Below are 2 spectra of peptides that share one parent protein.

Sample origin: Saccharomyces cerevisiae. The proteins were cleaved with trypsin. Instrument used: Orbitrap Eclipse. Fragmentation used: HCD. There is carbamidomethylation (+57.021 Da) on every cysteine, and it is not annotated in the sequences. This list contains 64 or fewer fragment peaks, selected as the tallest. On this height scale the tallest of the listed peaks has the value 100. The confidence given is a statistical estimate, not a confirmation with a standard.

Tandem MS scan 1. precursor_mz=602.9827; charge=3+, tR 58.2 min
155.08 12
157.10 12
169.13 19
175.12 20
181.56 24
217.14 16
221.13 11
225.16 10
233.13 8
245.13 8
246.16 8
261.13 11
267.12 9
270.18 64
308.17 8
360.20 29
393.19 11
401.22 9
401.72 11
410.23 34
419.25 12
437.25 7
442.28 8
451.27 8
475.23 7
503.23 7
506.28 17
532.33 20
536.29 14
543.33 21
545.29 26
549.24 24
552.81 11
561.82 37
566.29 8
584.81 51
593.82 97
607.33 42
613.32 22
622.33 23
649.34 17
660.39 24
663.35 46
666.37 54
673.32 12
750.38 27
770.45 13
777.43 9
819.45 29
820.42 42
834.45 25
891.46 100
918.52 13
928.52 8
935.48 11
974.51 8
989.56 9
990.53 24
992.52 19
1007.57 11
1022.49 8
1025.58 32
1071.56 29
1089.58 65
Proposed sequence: GVLMYGPPGTGK[+42.0106]TLM[+15.9949]AR - very high, 99%
Labelled peaks:
155.08 12 int GP
157.10 12 b2
169.13 19 none
175.12 20 y1
181.56 24 none
217.14 16 int LM-CO
221.13 11 none
225.16 10 none
233.13 8 int LM[+15.9949]-CO
245.13 8 int LM
246.16 8 y2
261.13 11 int LM[+15.9949]
267.12 9 none
270.18 64 b3
308.17 8 none
360.20 29 none
393.19 11 y3
401.22 9 b4
401.72 11 none
410.23 34 none
419.25 12 none
437.25 7 none
442.28 8 y4-CH4SO
451.27 8 none
475.23 7 none
503.23 7 none
506.28 17 y4
532.33 20 none
536.29 14 y10-H2O^2
543.33 21 y5-CH4SO
545.29 26 y10^2
549.24 24 none
552.81 11 none
561.82 37 y11-CH4SO^2
566.29 8 none
584.81 51 y11-H2O^2
593.82 97 y11^2
607.33 42 y5
613.32 22 y12-H2O^2
622.33 23 y12^2
649.34 17 none
660.39 24 none
663.35 46 none
666.37 54 none
673.32 12 none
750.38 27 none
770.45 13 y7-CH4SO
777.43 9 y6
819.45 29 none
820.42 42 none
834.45 25 y7
891.46 100 none
918.52 13 none
928.52 8 y9-CH4SO
935.48 11 none
974.51 8 y9-H2O
989.56 9 none
990.53 24 none
992.52 19 y9
1007.57 11 none
1022.49 8 none
1025.58 32 y10-CH4SO
1071.56 29 y10-H2O
1089.58 65 y10

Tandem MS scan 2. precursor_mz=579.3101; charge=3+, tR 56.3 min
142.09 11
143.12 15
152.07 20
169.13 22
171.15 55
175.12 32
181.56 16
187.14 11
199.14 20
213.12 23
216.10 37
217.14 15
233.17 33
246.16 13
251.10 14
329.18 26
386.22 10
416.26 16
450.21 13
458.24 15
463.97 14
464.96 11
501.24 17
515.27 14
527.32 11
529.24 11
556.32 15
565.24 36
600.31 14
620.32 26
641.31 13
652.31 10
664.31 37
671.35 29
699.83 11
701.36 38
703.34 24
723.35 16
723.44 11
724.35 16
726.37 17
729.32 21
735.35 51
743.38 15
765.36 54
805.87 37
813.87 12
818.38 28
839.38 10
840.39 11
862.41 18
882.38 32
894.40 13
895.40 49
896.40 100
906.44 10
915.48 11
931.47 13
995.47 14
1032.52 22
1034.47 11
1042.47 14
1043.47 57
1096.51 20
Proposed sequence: VVSQLLTLM[+15.9949]DGM[+15.9949]K[+42.0106]AR - very high, 99%
Labelled peaks:
142.09 11 none
143.12 15 K(ac) immonium
152.07 20 none
169.13 22 none
171.15 55 a2
175.12 32 y1
181.56 16 none
187.14 11 none
199.14 20 b2
213.12 23 none
216.10 37 none
217.14 15 none
233.17 33 none
246.16 13 y2
251.10 14 none
329.18 26 int SQL
386.22 10 none
416.26 16 y3
450.21 13 none
458.24 15 none
463.97 14 none
464.96 11 none
501.24 17 none
515.27 14 none
527.32 11 b5
529.24 11 none
556.32 15 y5-CH4SO
565.24 36 none
600.31 14 none
620.32 26 y5
641.31 13 none
652.31 10 none
664.31 37 none
671.35 29 y6-CH4SO
699.83 11 none
701.36 38 none
703.34 24 none
723.35 16 none
723.44 11 b7-H2O
724.35 16 none
726.37 17 none
729.32 21 none
735.35 51 y6
743.38 15 none
765.36 54 none
805.87 37 none
813.87 12 none
818.38 28 y7-CH4SO
839.38 10 none
840.39 11 none
862.41 18 none
882.38 32 y7
894.40 13 none
895.40 49 none
896.40 100 none
906.44 10 none
915.48 11 none
931.47 13 y8-CH4SO
995.47 14 y8
1032.52 22 y9-CH4SO
1034.47 11 none
1042.47 14 none
1043.47 57 none
1096.51 20 y9

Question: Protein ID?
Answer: Cell division control protein 48 (CDC48, P25694).

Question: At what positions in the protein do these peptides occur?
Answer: GVLMYGPPGTGKTLMAR (250-266), VVSQLLTLMDGMKAR (334-348).

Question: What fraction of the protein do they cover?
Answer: Of the 835 residues in the protein, the peptides cover 32, or 4%.